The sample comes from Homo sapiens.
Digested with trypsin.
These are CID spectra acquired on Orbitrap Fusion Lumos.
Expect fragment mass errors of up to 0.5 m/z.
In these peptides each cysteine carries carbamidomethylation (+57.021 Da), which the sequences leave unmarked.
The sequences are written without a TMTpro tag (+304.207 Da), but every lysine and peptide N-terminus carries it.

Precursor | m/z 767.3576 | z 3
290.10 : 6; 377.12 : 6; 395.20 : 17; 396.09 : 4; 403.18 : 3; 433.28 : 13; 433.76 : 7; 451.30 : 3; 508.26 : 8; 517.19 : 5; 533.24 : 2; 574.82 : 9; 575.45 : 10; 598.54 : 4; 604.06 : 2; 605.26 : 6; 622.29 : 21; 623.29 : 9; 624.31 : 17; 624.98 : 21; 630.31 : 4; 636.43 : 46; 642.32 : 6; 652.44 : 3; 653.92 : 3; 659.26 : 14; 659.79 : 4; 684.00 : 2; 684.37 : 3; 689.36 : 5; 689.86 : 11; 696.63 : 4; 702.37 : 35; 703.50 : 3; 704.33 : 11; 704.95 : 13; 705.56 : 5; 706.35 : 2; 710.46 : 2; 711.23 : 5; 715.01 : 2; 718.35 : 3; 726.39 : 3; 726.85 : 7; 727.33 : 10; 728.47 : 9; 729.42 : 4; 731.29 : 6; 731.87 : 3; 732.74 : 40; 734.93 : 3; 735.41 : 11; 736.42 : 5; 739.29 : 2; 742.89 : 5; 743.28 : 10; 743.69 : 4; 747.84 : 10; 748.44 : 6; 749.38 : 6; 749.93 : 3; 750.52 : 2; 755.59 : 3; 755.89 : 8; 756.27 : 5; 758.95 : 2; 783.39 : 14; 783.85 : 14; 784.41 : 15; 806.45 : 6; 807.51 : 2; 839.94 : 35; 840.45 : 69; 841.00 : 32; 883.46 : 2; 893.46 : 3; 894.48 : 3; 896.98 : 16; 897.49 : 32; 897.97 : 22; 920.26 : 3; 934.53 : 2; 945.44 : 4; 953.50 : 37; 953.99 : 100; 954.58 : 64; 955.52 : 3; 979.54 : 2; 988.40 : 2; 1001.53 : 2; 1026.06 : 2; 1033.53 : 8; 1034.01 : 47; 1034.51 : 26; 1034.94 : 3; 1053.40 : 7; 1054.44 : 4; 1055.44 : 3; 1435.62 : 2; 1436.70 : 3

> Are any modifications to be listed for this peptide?
Modifications to report: none.

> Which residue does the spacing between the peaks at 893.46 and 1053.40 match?
With a residue mass of 160.03, cysteine (C) with carbamidomethylation matches the gap of 159.94.

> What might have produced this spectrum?
GEMSRPGEVCSALNLCES (near certain)

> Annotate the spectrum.
377.12 = y3-H2O, 395.20 = y3, 396.09 = y3 isotope, 433.28 = b5 2+, 508.26 = y4, 574.82 = b8 2+, 622.29 = y5 or b3, 624.31 = b9 2+, 704.33 = b10 2+, 735.41 = y6, 736.42 = y6 isotope, 747.84 = b11 2+, 783.85 = b12 2+, 806.45 = y7, 807.51 = y7 isotope, 839.94 = y15 2+ or b13 2+, 893.46 = y8, 896.98 = b14 2+, 953.50 = b15 2+, 1001.53 = b7-H2O, 1033.53 = b16 2+, 1053.40 = y9, 1054.44 = y9 isotope, 1435.62 = y13

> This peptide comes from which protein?
Prosaposin (PSAP, P07602), residues 123 to 140.

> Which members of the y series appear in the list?
y3, y4, y6, y7, y8, y9 and y13.